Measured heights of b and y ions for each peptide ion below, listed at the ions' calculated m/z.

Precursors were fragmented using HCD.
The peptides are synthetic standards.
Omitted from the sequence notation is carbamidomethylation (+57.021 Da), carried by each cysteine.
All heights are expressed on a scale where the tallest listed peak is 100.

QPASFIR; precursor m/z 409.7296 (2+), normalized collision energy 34
```text
175.12 | 100 [y1]
288.20 | 7 [y2]
435.27 | 6 [y3]
522.30 | 11 [y4]
593.34 | 29 [y5]
690.39 | 6 [y6]
```

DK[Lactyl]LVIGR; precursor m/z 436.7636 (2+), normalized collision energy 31
```text
175.12 | 48 [y1]
232.14 | 20 [y2]
316.15 | 55 [b2]
345.22 | 65 [y3]
379.25 | 1 [y6^2]
429.23 | 18 [b3]
444.29 | 63 [y4]
528.30 | 3 [b4]
557.38 | 100 [y5]
641.39 | 1 [b5]
757.49 | 1 [y6]
```

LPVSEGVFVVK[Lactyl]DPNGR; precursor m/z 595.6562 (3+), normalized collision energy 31
```text
175.12 | 32 [y1]
211.14 | 5 [b2]
222.12 | 10 [y4^2]
232.14 | 13 [y2]
279.64 | 1 [y5^2]
310.21 | 3 [b3]
346.18 | 26 [y3]
379.69 | 9 [y6^2]
397.24 | 6 [b4]
429.23 | 8 [y7^2]
443.24 | 100 [y4]
478.76 | 2 [y8^2]
558.26 | 37 [y5]
583.31 | 7 [b6]
630.34 | 5 [y11^2]
682.38 | 22 [b7]
738.38 | 1 [y13^2]
758.38 | 35 [y6]
829.45 | 17 [b8]
928.51 | 32 [b9]
956.52 | 6 [y8]
1027.58 | 5 [b10]
1103.58 | 2 [y9]
1202.65 | 1 [y10]
```

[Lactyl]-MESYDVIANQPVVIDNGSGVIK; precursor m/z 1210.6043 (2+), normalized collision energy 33
```text
147.11 | 38 [y1]
789.41 | 30 [y8]
902.49 | 23 [y9]
1001.56 | 30 [y10]
1197.68 | 100 [y12]
1439.79 | 19 [y14]
1510.82 | 35 [y15]
1623.91 | 24 [y16]
```

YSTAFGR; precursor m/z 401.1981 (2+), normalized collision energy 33
```text
175.12 | 31 [y1]
232.14 | 10 [y2]
379.21 | 33 [y3]
450.25 | 100 [y4]
```

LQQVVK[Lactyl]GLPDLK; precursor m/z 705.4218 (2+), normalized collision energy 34
```text
147.11 | 28 [y1]
242.15 | 57 [b2]
260.20 | 40 [y2]
370.21 | 35 [b3]
375.22 | 4 [y3]
469.28 | 12 [b4]
472.28 | 100 [y4]
585.36 | 9 [y5]
642.38 | 44 [y6]
842.50 | 31 [y7]
941.57 | 42 [y8]
1040.64 | 27 [y9]
1168.69 | 22 [y10]
```

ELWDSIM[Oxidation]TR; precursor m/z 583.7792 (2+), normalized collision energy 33
```text
175.12 | 34 [y1]
243.13 | 33 [b2]
268.65 | 1 [y4^2]
276.17 | 10 [y2]
423.20 | 23 [y3]
429.21 | 1 [b3]
462.72 | 3 [y7^2]
519.26 | 1 [y8^2]
536.29 | 21 [y4]
544.24 | 2 [b4]
623.32 | 64 [y5]
631.27 | 2 [b5]
738.35 | 100 [y6]
744.36 | 1 [b6]
924.42 | 58 [y7]
1037.51 | 3 [y8]
```

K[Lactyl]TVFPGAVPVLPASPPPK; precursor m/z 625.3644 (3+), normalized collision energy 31
```text
147.11 | 100 [y1]
171.11 | 6 [y3^2]
201.12 | 63 [b3^2]
244.17 | 58 [y2]
302.17 | 33 [b2]
323.18 | 3 [b5^2]
341.22 | 34 [y3]
347.20 | 56 [y7^2]
401.24 | 32 [b3]
403.74 | 4 [y8^2]
438.27 | 43 [y4]
501.80 | 14 [y10^2]
548.31 | 33 [b4]
586.86 | 7 [y12^2]
591.35 | 6 [b11^2]
596.34 | 11 [y6]
675.40 | 15 [b13^2]
693.39 | 100 [y7]
702.38 | 28 [b6]
767.44 | 7 [b15^2]
773.42 | 32 [b7]
806.48 | 21 [y8]
872.49 | 41 [b8]
905.55 | 8 [y9]
1002.60 | 33 [y10]
```

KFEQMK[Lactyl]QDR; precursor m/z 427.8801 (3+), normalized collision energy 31
```text
175.12 | 41 [y1]
209.61 | 3 [y3^2]
267.14 | 1 [b4^2]
276.17 | 9 [b2]
290.15 | 38 [y2]
309.66 | 7 [y4^2]
375.18 | 5 [y5^2]
405.21 | 9 [b3]
418.20 | 100 [y3]
432.72 | 1 [b6^2]
533.27 | 13 [b4]
618.32 | 44 [y4]
664.31 | 20 [b5]
749.36 | 7 [y5]
864.43 | 1 [b6]
877.42 | 1 [y6]
```

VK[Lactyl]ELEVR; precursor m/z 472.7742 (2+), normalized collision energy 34
```text
175.12 | 48 [y1]
274.19 | 34 [y2]
300.19 | 16 [b2]
403.23 | 10 [y3]
423.24 | 7 [y6^2]
429.23 | 5 [b3]
516.31 | 31 [y4]
645.36 | 100 [y5]
671.36 | 3 [b5]
845.47 | 49 [y6]
```

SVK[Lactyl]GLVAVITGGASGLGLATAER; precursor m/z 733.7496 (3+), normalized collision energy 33
```text
175.12 | 16 [y1]
187.11 | 7 [b2]
188.10 | 1 [y3^2]
304.16 | 5 [y2]
328.70 | 1 [b6^2]
330.69 | 1 [y6^2]
364.22 | 5 [b7^2]
375.20 | 11 [y3]
387.22 | 16 [b3]
413.76 | 8 [b8^2]
415.74 | 1 [y8^2]
444.25 | 8 [b4]
444.25 | 8 [y9^2]
470.30 | 17 [b9^2]
476.25 | 26 [y4]
487.77 | 1 [y10^2]
520.82 | 6 [b10^2]
523.29 | 1 [y11^2]
547.28 | 38 [y5]
549.33 | 1 [b11^2]
557.33 | 12 [b5]
577.84 | 5 [b12^2]
613.36 | 1 [b13^2]
630.83 | 1 [y14^2]
656.40 | 12 [b6]
660.37 | 21 [y6]
685.39 | 1 [b15^2]
687.37 | 1 [y15^2]
717.39 | 100 [y7]
727.43 | 35 [b7]
772.43 | 1 [y17^2]
826.50 | 31 [b8]
830.47 | 22 [y8]
887.49 | 57 [y9]
939.59 | 6 [b9]
974.53 | 57 [y10]
1040.64 | 2 [b10]
1045.56 | 13 [y11]
1097.66 | 1 [b11]
1102.59 | 26 [y12]
1154.68 | 2 [b12]
1159.61 | 46 [y13]
1225.72 | 1 [b13]
1260.65 | 37 [y14]
1369.77 | 1 [b15]
1373.74 | 7 [y15]
1472.81 | 1 [y16]
1543.84 | 1 [y17]
```

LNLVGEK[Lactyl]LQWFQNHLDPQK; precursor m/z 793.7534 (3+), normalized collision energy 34
```text
147.11 | 8 [y1]
228.13 | 100 [b2]
244.13 | 3 [y4^2]
275.17 | 5 [y2]
341.22 | 43 [b3]
372.22 | 71 [y3]
487.25 | 9 [y4]
600.34 | 6 [y5]
656.83 | 4 [y10^2]
737.39 | 7 [y6]
851.44 | 12 [y7]
947.00 | 10 [b15^2]
970.49 | 11 [y15^2]
979.50 | 10 [y8]
1126.56 | 26 [y9]
1312.64 | 23 [y10]
1440.70 | 13 [y11]
1553.79 | 11 [y12]
```